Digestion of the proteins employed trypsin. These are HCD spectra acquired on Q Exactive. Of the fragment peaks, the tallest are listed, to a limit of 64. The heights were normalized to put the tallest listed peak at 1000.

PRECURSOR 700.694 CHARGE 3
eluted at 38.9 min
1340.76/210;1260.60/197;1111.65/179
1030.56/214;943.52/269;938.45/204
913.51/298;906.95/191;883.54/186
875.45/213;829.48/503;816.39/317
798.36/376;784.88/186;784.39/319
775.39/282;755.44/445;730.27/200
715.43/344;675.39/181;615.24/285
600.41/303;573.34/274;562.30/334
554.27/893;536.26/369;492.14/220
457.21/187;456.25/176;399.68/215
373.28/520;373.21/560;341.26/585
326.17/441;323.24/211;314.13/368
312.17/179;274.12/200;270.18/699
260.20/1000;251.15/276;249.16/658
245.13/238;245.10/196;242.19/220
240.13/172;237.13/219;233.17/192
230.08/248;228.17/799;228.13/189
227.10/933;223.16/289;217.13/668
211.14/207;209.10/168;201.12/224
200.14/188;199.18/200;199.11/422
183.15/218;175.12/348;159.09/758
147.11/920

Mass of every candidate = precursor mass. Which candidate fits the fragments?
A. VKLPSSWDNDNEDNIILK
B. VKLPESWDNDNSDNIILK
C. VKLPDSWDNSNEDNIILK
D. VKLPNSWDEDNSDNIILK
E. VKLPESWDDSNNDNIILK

E. Matched b and y ion counts: 7 for A, 8 for B, 7 for C, 7 for D and 11 for E.

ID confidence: secure, 99%
Explained peaks: 147.11 -> y1, 159.09 -> imm. W, 211.14 -> b2-NH3, 228.17 -> b2, 242.19 -> y2-H2O, 260.20 -> y2, 314.13 -> internal PES, 323.24 -> b3-H2O, 341.26 -> b3, 373.28 -> y3, 456.25 -> internal DNII, 457.21 -> internal NDNI, 600.41 -> y5, 615.24 -> internal PESWD, 715.43 -> y6, 730.27 -> internal PESWDD, 829.48 -> y7, 943.52 -> y8, 1030.56 -> y9, 1260.60 -> y11